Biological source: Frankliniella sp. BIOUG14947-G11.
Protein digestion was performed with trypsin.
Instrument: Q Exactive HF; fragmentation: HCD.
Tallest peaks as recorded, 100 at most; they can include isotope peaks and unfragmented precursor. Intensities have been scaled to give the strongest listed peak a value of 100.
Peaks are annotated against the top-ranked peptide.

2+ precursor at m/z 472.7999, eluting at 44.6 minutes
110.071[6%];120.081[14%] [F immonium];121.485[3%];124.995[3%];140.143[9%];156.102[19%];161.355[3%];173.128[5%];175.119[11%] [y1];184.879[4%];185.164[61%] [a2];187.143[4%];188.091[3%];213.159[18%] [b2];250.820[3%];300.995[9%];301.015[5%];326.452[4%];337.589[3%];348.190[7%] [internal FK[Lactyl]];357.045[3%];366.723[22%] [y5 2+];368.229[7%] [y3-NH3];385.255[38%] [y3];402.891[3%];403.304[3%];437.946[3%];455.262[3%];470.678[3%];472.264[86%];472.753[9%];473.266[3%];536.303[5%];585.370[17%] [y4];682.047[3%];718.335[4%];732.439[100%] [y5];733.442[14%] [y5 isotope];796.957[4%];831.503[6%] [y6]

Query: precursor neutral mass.
943.585 Da, calculated as (m/z − 1.00728) × 2.

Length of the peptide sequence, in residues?
It has 7 residues.

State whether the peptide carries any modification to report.
Yes. The peptide carries the following: lactylation on K4.

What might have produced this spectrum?
LVFK[Lactyl]PIR 90%

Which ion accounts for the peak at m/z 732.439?
The ion y5 gives the peak at m/z 732.439; it corresponds to the last 5 residues (FKPIR), charge 1+.

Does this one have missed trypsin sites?
Zero missed sites.